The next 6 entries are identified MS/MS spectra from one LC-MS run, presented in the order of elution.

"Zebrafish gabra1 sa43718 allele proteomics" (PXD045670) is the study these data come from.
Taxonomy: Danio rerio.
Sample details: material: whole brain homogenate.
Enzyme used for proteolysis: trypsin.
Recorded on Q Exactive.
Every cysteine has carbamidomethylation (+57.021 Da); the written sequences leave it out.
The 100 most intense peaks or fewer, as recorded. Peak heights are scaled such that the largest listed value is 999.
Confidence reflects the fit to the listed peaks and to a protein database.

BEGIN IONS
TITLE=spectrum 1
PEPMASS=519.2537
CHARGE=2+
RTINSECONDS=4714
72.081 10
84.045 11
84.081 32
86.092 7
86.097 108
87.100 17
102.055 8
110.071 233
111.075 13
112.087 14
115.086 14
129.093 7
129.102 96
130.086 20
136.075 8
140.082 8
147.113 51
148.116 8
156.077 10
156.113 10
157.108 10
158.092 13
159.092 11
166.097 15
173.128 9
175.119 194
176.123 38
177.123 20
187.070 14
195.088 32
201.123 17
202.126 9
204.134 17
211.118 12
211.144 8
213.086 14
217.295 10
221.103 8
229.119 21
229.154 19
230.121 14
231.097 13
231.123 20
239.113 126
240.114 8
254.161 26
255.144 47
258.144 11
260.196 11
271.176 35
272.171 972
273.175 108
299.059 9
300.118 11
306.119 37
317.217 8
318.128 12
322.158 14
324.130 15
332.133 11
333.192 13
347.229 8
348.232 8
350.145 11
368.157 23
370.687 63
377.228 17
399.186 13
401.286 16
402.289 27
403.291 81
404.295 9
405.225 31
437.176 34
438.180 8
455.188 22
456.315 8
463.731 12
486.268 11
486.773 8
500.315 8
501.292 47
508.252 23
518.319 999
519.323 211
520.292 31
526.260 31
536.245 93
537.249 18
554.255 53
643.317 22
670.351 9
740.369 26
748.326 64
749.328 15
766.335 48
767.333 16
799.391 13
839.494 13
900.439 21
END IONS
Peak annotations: 175.119 [y(1)]; 272.171 [y(2)]; 670.351 [y(6)]; 799.391 [y(7)]; 900.439 [y(8)]; 239.113 [b(2)]; 368.157 [b(3)]; 455.188 [b(4)]; 554.255 [b(5)]; 766.335 [b(7)]; 157.108 [y(1)-H2O]; 158.092 [y(1)-NH3]; 254.161 [y(2)-H2O]; 255.144 [y(2)-NH3]; 221.103 [b(2)-H2O]; 350.145 [b(3)-H2O]; 437.176 [b(4)-H2O]; 536.245 [b(5)-H2O]; 748.326 [b(7)-H2O]; 211.118 [a(2)]; 526.260 [a(5)]; 213.086 [internal-PD]; 231.097 [internal-TE]; 300.118 [internal-TES-H2O]; 318.128 [internal-TES]; 399.186 [internal-SVPD]; 72.081 [V immonium]; 84.045 [E-H2O immonium]; 102.055 [E immonium]; 110.071 [H immonium]; 112.087 [R-NH3 immonium]; 111.075 [H immonium 13C]; 176.123 [y(1) 13C]; 240.114 [b(2) 13C]; 273.175 [y(2) 13C]; 438.180 [b(4)-H2O 13C]; 537.249 [b(5)-H2O 13C]; 749.328 [b(7)-H2O 13C]; 767.333 [b(7) 13C]
Plausible peptides:
#1 HTESVPDPR	secure, 99%
Elemental formula: C43H68N14O16
Matched intensity: 49%
From protein: Calcium-transporting ATPase (atp2a1, Q642Z0)

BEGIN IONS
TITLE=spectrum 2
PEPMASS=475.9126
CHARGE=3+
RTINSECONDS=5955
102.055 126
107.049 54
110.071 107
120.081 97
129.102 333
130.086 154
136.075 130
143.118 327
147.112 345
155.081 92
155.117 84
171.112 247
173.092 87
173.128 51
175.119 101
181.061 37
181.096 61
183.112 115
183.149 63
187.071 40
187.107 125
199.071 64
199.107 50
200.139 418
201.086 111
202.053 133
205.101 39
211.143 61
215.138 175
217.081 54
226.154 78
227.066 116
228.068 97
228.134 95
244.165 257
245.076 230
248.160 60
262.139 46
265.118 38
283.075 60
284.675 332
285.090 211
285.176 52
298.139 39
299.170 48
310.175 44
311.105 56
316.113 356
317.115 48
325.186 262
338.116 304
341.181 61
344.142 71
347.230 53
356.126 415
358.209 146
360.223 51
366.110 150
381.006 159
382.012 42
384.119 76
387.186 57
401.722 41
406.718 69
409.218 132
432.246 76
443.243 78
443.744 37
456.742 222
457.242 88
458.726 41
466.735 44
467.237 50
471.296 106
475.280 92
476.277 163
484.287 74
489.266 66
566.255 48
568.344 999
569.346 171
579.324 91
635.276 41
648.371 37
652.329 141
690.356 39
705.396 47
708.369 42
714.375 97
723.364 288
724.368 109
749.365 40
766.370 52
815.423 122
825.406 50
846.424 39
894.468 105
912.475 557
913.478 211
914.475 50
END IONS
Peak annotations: 147.112 [y(1)]; 347.230 [y(3)]; 484.287 [y(4)]; 714.375 [y(6)]; 815.423 [y(7)]; 912.475 [y(8)]; 456.742 [y(8) 2+]; 171.112 [b(2)]; 129.102 [y(1)-H2O]; 130.086 [y(1)-NH3]; 894.468 [y(8)-H2O]; 143.118 [a(2)]; 316.113 [internal-AED]; 344.142 [internal-EDV]; 566.255 [internal-PTTEH]; 102.055 [E immonium]; 110.071 [H immonium]; 317.115 [internal-AED 13C]; 457.242 [y(8) 2+ 13C]; 913.478 [y(8) 13C]; 914.475 [y(8) 13C2]
Plausible peptides:
#1 VAEDVPTTEHSLK	secure, 99%
Elemental formula: C61H100N16O23
Matched intensity: 29%
From protein: Titin isoform X1 (ttn.1, A0AC58GHJ4)

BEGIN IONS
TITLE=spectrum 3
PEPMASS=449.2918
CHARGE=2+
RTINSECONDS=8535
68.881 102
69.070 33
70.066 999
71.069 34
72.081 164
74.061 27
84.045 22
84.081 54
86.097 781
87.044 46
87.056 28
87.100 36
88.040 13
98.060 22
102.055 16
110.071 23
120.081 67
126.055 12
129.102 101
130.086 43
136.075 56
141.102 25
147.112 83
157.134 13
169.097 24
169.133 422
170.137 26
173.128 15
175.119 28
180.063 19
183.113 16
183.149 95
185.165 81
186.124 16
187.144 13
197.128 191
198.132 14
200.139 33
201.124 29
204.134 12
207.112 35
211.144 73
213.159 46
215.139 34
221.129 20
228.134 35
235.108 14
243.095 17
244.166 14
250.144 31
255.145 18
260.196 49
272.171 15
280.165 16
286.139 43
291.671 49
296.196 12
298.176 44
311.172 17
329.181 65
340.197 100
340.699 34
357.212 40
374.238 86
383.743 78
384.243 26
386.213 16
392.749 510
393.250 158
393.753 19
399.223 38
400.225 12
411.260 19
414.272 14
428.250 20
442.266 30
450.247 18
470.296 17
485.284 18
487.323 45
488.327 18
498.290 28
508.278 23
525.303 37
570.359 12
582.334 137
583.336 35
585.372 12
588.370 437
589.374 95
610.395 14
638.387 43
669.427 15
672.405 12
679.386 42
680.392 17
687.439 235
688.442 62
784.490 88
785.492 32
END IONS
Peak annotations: 147.112 [y(1)]; 260.196 [y(2)]; 374.238 [y(3)]; 487.323 [y(4)]; 244.166 [y(4) 2+]; 588.370 [y(5)]; 687.439 [y(6)]; 784.490 [y(7)]; 392.749 [y(7) 2+]; 211.144 [b(2)]; 411.260 [b(4)]; 638.387 [b(6)]; 129.102 [y(1)-H2O]; 130.086 [y(1)-NH3]; 357.212 [y(3)-NH3]; 470.296 [y(4)-NH3]; 570.359 [y(5)-H2O]; 669.427 [y(6)-H2O]; 383.743 [y(7)-H2O 2+]; 183.149 [a(2)]; 610.395 [a(6)]; 169.133 [internal-PV-CO]; 173.128 [internal-VT-CO]; 183.113 [internal-VT-H2O]; 187.144 [internal-TL-CO]; 197.128 [internal-PV]; 200.139 [internal-LN-CO]; 201.124 [internal-VT]; 215.139 [internal-TL]; 228.134 [internal-LN]; 280.165 [internal-PVT-H2O]; 298.176 [internal-PVT]; 311.172 [internal-TLN-H2O]; 329.181 [internal-TLN]; 428.250 [internal-VTLN]; 442.266 [internal-TLNL]; 525.303 [internal-PVTLN]; 70.066 [P immonium]; 72.081 [V immonium]; 74.061 [T immonium]; 84.081 [K-NH3 immonium]; 86.097 [L/I immonium]; 87.056 [N immonium]; 71.069 [P immonium 13C]; 87.100 [L/I immonium 13C]; 170.137 [internal-PV-CO 13C]; 198.132 [internal-PV 13C]; 384.243 [y(7)-H2O 2+ 13C]; 393.250 [y(7) 2+ 13C]; 393.753 [y(7) 2+ 13C2]; 488.327 [y(4) 13C]; 589.374 [y(5) 13C]; 688.442 [y(6) 13C]; 785.492 [y(7) 13C]
Plausible peptides:
#1 IPVTLNLK	secure, 99%
Elemental formula: C42H76N10O11
Matched intensity: 79%
From protein: Acyl-protein thioesterase 2 isoform X1 (lypla2, A0AC58HXN1)

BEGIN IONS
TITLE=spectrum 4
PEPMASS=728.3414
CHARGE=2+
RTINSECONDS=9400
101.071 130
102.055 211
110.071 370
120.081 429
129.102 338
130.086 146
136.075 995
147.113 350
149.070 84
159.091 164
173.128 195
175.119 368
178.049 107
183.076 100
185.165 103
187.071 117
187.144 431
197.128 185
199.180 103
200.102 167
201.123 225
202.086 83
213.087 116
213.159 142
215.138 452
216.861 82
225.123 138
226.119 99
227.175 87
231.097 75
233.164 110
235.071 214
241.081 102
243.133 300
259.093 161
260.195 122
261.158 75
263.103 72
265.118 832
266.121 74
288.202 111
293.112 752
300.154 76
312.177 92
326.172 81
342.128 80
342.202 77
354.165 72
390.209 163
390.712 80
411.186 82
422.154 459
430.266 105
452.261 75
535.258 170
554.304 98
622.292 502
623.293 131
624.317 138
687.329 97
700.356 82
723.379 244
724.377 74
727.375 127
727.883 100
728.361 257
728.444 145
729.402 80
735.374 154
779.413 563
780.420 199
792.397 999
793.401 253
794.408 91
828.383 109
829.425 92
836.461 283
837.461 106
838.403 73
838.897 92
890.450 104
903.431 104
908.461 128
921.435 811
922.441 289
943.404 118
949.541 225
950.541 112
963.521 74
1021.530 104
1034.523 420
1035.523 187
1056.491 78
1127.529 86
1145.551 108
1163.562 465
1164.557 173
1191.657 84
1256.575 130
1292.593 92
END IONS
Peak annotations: 175.119 [y(1)]; 535.258 [y(4)]; 622.292 [y(5)]; 735.374 [y(6)]; 792.397 [y(7)]; 1034.523 [y(9)]; 1163.562 [y(10)]; 293.112 [b(2)]; 422.154 [b(3)]; 903.431 [y(8)-H2O]; 1145.551 [y(10)-H2O]; 265.118 [a(2)]; 300.154 [internal-LEG]; 102.055 [E immonium]; 136.075 [Y immonium]; 159.091 [W immonium]; 266.121 [a(2) 13C]; 623.293 [y(5) 13C]; 793.401 [y(7) 13C]; 794.408 [y(7) 13C2]; 1035.523 [y(9) 13C]; 1164.557 [y(10) 13C]
Plausible peptides:
#1 YEELEGLSSSWR	secure, 99%
Elemental formula: C64H94N16O23
Matched intensity: 38%
From protein: Spectrin beta chain (sptbn2, A0AB32TRJ9)

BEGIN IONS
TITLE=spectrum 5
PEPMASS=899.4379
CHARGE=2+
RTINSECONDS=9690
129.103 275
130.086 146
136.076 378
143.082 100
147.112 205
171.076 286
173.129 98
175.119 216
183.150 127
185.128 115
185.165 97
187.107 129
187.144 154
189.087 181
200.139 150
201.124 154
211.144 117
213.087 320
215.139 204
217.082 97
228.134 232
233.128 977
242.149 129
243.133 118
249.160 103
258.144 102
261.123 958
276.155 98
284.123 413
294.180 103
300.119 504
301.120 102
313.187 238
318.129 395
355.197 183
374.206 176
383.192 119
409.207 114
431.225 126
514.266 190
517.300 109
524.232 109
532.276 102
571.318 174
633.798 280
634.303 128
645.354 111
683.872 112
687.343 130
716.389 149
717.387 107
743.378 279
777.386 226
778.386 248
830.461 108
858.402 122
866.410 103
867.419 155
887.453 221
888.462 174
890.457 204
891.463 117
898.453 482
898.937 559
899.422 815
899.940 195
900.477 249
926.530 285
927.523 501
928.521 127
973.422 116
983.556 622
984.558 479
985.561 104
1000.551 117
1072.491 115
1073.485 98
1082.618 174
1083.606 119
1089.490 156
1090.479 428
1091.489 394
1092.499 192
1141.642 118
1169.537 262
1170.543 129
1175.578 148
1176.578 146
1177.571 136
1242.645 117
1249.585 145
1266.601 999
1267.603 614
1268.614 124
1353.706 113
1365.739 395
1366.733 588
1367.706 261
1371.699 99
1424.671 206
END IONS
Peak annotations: 147.112 [y(1)]; 743.378 [y(6)]; 858.402 [y(7)]; 973.422 [y(8)]; 1072.491 [y(9)]; 1169.537 [y(10)]; 1266.601 [y(11)]; 633.798 [y(11) 2+]; 1424.671 [y(13)]; 261.123 [b(2)]; 374.206 [b(3)]; 431.225 [b(4)]; 532.276 [b(5)]; 129.103 [y(1)-H2O]; 130.086 [y(1)-NH3]; 1249.585 [y(11)-NH3]; 514.266 [b(5)-H2O]; 233.128 [a(2)]; 294.180 [internal-PPV]; 409.207 [internal-PPVD]; 524.232 [internal-PPVDD]; 136.076 [Y immonium]; 634.303 [y(11) 2+ 13C]; 1073.485 [y(9) 13C]; 1170.543 [y(10) 13C]; 1267.603 [y(11) 13C]; 1268.614 [y(11) 13C2]
Plausible peptides:
#1 PYLGTPPVDDFYQGTK	probable, 90%
Elemental formula: C84H120N18O26
Matched intensity: 32%

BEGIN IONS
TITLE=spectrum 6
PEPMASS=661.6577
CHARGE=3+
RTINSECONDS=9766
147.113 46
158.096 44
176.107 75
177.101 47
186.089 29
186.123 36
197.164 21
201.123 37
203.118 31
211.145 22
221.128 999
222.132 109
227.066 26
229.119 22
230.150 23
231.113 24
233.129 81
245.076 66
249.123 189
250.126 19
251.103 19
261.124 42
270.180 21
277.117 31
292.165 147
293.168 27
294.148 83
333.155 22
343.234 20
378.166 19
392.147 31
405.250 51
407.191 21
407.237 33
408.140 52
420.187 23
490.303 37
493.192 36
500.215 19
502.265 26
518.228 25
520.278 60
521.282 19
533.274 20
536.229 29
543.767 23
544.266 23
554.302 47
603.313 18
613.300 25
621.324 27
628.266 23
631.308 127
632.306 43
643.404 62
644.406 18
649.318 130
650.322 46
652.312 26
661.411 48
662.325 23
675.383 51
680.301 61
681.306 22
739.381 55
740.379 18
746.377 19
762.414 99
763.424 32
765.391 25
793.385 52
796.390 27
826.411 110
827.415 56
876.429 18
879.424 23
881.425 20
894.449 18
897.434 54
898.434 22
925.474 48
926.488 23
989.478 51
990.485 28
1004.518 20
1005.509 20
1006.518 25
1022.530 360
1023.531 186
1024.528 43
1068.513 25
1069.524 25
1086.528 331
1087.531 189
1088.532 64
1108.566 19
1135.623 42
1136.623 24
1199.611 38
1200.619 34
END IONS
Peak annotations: 147.113 [y(1)]; 294.148 [y(2)]; 554.302 [y(4)]; 739.381 [y(6)]; 826.411 [y(7)]; 989.478 [y(8)]; 1086.528 [y(9)]; 543.767 [y(9) 2+]; 1199.611 [y(10)]; 249.123 [b(2)]; 378.166 [b(3)]; 493.192 [b(4)]; 897.434 [b(7)]; 230.150 [y(2)-CH4SO]; 343.234 [y(3)-CH4SO]; 490.303 [y(4)-CH4SO]; 675.383 [y(6)-CH4SO]; 762.414 [y(7)-CH4SO]; 925.474 [y(8)-CH4SO]; 1022.530 [y(9)-CH4SO]; 1068.513 [y(9)-H2O]; 231.113 [b(2)-H2O]; 879.424 [b(7)-H2O]; 221.128 [a(2)]; 186.089 [internal-GQ]; 211.145 [internal-IP]; 227.066 [internal-ED-H2O]; 233.129 [internal-PY-CO]; 245.076 [internal-ED]; 251.103 [internal-YS]; 261.124 [internal-PY]; 277.117 [internal-FE]; 292.165 [internal-YK]; 333.155 [internal-GQF]; 392.147 [internal-FED]; 405.250 [internal-YKI]; 407.191 [internal-DYK]; 408.140 [internal-EDY]; 420.187 [internal-SGQF]; 520.278 [internal-DYKI]; 680.301 [internal-PYSGQF]; 222.132 [a(2) 13C]; 250.126 [b(2) 13C]; 293.168 [internal-YK 13C]; 521.282 [internal-DYKI 13C]; 544.266 [y(9) 2+ 13C]; 681.306 [internal-PYSGQF 13C]; 740.379 [y(6) 13C]; 827.415 [y(7) 13C]; 898.434 [b(7) 13C]; 990.485 [y(8) 13C]; 1023.531 [y(9)-CH4SO 13C]; 1024.528 [y(9)-CH4SO 13C2]; 1069.524 [y(9)-H2O 13C]; 1087.531 [y(9) 13C]; 1088.532 [y(9) 13C2]; 1200.619 [y(10) 13C]
Plausible peptides:
#1 TFEDYKIPYSGQFLM(ox)K	secure, 99%
Elemental formula: C93H135N19O27S
Matched intensity: 75%
From protein: Insulin-like growth factor 2 mRNA-binding protein 1 (igf2bp1, Q08CK7)